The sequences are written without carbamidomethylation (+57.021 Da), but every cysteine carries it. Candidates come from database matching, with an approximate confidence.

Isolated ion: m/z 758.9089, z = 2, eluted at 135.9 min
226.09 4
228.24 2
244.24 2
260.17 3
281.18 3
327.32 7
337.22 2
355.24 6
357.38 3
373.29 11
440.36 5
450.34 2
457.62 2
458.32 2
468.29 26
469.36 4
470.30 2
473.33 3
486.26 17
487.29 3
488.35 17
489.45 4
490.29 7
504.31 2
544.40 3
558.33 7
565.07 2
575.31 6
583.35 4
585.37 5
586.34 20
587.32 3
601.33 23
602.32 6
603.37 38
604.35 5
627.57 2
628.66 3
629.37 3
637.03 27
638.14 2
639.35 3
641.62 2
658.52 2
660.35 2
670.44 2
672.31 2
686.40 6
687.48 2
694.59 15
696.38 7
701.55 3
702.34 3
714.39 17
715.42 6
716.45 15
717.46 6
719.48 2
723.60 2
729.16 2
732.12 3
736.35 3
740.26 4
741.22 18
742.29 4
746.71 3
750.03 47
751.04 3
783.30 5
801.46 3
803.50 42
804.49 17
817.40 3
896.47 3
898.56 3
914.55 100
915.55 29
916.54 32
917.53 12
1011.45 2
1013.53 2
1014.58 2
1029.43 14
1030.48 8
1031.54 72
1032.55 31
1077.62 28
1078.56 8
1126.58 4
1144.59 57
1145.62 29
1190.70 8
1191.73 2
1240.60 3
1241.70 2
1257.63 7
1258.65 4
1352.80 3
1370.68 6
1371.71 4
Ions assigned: 260.17 -> y2+ | 488.35 -> y4+ | 603.37 -> y5+ | 716.45 -> y6+ | 803.50 -> y7+ | 916.54 -> y8+ | 1031.54 -> y9+ | 637.03 -> y11++ | 694.59 -> y12++ | 486.26 -> b4+ | 601.33 -> b5+ | 714.39 -> b6+ | 801.46 -> b7+ | 914.55 -> b8+ | 1029.43 -> b9+ | 1257.63 -> b11+ | 585.37 -> y5-H2O+ | 586.34 -> y5-NH3+ | 898.56 -> y8-H2O+ | 1013.53 -> y9-H2O+ | 1014.58 -> y9-NH3+ | 468.29 -> b4-H2O+ | 583.35 -> b5-H2O+ | 696.38 -> b6-H2O+ | 896.47 -> b8-H2O+ | 1011.45 -> b9-H2O+ | 1240.60 -> b11-NH3+ | 1352.80 -> b12-H2O+ | 458.32 -> a4+ | 373.29 -> y3+ or b3+ | 1144.59 -> y10+ or b10+ | 750.03 -> precursor-H2O++ | 487.29 -> b4+ 13C | 489.45 -> y4+ 13C | 587.32 -> y5-NH3+ 13C | 602.32 -> b5+ 13C | 604.35 -> y5+ 13C | 715.42 -> b6+ 13C | 717.46 -> y6+ 13C | 804.49 -> y7+ 13C | 915.55 -> b8+ 13C | 917.53 -> y8+ 13C | 1030.48 -> b9+ 13C | 1032.55 -> y9+ 13C | 1241.70 -> b11-NH3+ 13C | 1258.65 -> b11+ 13C
Top candidate: [Acetyl]-SDKLDLSLDDIIK, probability 99%
Mods: acetylation on the N-terminus; Calculated mass: 1515.8032 Da; Share of listed intensity explained: 75%; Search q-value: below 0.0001; Neutral mass: 1515.803 Da; Stretches of unproven order: K3-L4, D10-I11, I12-K13

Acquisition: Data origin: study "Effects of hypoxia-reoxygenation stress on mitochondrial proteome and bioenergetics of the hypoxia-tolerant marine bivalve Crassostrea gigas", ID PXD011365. Source species: Magallana gigas. Sample details: material: gill mitochondria; extract: phosphoprotein-enriched mitochondrial proteins. Enzymatic digestion was performed using trypsin. The fragments were produced by CID. MS2 resolution: low (0.5 m/z tolerance).